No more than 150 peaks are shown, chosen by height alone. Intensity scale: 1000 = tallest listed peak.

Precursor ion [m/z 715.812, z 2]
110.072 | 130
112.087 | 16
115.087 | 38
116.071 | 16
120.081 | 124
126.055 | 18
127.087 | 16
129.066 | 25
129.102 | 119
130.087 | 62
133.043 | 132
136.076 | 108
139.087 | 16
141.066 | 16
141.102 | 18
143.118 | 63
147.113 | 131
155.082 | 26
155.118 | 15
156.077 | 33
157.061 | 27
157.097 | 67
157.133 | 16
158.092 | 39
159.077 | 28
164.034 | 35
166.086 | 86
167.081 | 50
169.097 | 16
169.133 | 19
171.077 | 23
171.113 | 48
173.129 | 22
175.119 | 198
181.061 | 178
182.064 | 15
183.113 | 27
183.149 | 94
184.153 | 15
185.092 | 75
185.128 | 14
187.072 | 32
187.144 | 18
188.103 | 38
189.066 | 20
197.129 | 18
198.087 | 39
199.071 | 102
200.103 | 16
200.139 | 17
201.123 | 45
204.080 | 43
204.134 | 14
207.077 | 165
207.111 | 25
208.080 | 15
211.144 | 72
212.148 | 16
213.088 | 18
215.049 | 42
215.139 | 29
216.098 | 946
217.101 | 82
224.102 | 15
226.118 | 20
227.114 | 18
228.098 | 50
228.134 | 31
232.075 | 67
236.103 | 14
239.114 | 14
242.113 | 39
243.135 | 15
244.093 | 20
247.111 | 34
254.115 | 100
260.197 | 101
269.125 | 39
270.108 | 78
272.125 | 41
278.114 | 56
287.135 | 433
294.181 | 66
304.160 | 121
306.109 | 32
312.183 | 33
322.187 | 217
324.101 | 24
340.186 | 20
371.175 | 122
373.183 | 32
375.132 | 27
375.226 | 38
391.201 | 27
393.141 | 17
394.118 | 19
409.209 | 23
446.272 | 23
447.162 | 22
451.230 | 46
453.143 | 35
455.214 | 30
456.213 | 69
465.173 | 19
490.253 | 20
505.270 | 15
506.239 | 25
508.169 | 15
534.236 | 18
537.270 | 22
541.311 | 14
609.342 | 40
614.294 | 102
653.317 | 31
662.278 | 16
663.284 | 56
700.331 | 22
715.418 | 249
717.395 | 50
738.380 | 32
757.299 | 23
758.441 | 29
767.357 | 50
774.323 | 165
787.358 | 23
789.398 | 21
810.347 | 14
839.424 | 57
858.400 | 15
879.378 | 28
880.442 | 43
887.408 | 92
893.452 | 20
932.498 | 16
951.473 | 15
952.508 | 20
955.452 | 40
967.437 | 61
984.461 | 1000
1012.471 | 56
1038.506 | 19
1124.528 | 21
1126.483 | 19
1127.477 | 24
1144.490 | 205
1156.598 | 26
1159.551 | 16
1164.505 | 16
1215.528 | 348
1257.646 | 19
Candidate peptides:
1. SQAC[Carbamidomethyl]PLC[Carbamidomethyl]YEFR 99%
Modifications: carbamidomethylation on C4 and carbamidomethylation on C7; Molecular formula: C61H91N17O19S2; Share of listed intensity explained: 55%; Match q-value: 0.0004; Neutral mass: 1429.609 Da; Residues the ladder does not order: S1-Q2
Peak identities: y1 +R = 175.119, y2 +F = 322.187, y3 +E = 451.230, y4 +Y = 614.294, y5 +C[Carbamidomethyl] = 774.323, y6 +L = 887.408, y7 +P = 984.461, y8 +C[Carbamidomethyl] = 1144.490, y9 +A = 1215.528, b2 +SQ = 216.098, b3 +A = 287.135, b4 +C[Carbamidomethyl] = 447.162, y1-NH3 = 158.092, y5-NH3 = 757.299, y7-NH3 = 967.437, y8-H2O = 1126.483, b2-H2O = 198.087, b2-NH3 = 199.071, b3-H2O = 269.125, b3-NH3 = 270.108, a2 = 188.103, int. PL-CO = 183.149, int. QA = 200.103, int. AC[Carbamidomethyl]-CO = 204.080, int. PL = 211.144, int. AC[Carbamidomethyl] = 232.075, int. C[Carbamidomethyl]Y = 324.101, int. C[Carbamidomethyl]PL = 371.175, int. C[Carbamidomethyl]YE = 453.143, int. PLC[Carbamidomethyl]Y = 534.236, int. PLC[Carbamidomethyl]YE = 663.284, int. PLC[Carbamidomethyl]YEF = 810.347, immonium R-NH3 = 112.087, immonium F = 120.081, immonium C(cam) = 133.043, immonium Y = 136.076, int. PL-CO isotope = 184.153, int. PL isotope = 212.148, b2 isotope = 217.101

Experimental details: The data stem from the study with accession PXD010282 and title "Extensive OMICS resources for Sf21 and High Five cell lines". Species listed for the study: Spodoptera frugiperda and Trichoplusia ni. The enzyme used for digestion was trypsin. Fragment peaks have been charge-reduced to 1+ wherever their charge could be determined.